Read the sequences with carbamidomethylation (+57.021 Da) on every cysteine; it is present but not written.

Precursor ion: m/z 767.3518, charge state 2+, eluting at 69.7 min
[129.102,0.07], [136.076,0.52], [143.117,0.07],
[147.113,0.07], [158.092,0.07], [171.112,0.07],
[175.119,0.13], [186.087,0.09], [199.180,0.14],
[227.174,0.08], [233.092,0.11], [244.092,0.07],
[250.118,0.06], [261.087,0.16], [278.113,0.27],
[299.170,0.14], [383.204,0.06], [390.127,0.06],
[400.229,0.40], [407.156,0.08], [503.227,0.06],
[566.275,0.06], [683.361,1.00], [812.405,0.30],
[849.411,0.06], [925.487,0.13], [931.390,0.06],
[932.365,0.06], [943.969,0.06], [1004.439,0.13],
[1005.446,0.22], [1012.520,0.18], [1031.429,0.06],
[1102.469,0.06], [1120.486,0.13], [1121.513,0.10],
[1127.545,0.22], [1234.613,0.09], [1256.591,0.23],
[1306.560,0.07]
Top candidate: YNEDSLEPWPQR (prob. 99%)
Modifications: none
Formula: C68H96N18O23
Monoisotopic mass: 1532.6896 Da
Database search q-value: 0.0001
Measured neutral mass: 1532.689 Da
Marked peaks:
683.361: y(5)
136.076: Y immonium
400.229: y(3)
812.405: y(6)
278.113: b(2)
1256.591: y(10)
1127.545: y(9)
1012.520: y(8)
261.087: b(2)-NH3
925.487: y(7)
175.119: y(1)
407.156: b(3)
244.092: int NE
158.092: y(1)-NH3
390.127: b(3)-NH3
383.204: y(3)-NH3
250.118: a(2)

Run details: This sample is of Marchantia polymorpha origin. Conditions of this sample: run type: fraction series; material: thallus with rhizoids; pooled conditions: Tak-1, Tak-2, Mpfer-1, Mpmri-1; extract: strong cation exchange fractionation; fraction: SCX fraction 6. Protein digestion was performed with trypsin. These are HCD spectra acquired on Q Exactive Plus.